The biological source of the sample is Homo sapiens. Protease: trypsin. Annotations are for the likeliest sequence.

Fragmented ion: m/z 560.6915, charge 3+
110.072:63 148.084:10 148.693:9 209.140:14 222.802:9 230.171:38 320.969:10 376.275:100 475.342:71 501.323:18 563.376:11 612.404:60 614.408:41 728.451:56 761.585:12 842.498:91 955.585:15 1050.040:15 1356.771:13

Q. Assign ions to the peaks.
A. 110.072 -> immonium H, 230.171 -> cleaved tag, 376.275 -> y(1), 475.342 -> y(2), 501.323 -> b(3), 612.404 -> y(3), 614.408 -> b(4), 728.451 -> b(5), 842.498 -> b(6), 955.585 -> b(7)

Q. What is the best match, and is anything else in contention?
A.
1. [TMT6plex]-LGTINNLIHVK[TMT6plex] (99%)